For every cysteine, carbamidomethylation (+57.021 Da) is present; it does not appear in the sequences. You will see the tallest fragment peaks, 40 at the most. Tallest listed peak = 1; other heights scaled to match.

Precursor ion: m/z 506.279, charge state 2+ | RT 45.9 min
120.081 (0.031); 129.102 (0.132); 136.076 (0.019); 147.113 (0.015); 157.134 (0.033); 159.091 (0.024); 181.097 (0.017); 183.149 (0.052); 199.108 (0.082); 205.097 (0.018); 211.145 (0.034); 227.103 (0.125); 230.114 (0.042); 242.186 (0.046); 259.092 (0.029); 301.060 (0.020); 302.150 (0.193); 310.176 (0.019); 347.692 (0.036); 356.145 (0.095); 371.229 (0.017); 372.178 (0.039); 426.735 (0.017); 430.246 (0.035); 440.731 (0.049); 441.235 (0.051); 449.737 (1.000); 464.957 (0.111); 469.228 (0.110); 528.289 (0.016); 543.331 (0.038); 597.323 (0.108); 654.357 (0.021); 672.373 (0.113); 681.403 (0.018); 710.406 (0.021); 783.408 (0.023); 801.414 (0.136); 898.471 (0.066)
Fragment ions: W immonium = 159.091 | a2 = 183.149 | PE-CO internal = 199.108 | y1 = 205.097 | b2 = 211.145 | PE internal = 227.103 | LK internal = 242.186 | EE internal = 259.092 | y2 = 302.150 | PEE internal = 356.145 | ELK internal = 371.229 | EEL internal = 372.178 | y3 = 430.246 | y7-H2O^2 = 440.731 | a4 = 441.235 | y7^2 = 449.737 | b4 = 469.228 | y4 = 543.331 | PEELK internal = 597.323 | y5-H2O = 654.357 | y5 = 672.373 | b6 = 710.406 | y6-H2O = 783.408 | y6 = 801.414 | y7 = 898.471
Interpretation: IPEELKPW (99%)
Mods: none | Matched intensity: 83% | Backbone bonds with an ion: 7 of 7 | Neutral mass: 1010.543 Da | Order not shown by the fragments: none

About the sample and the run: This one is from Homo sapiens. MS/MS fragmentation: HCD.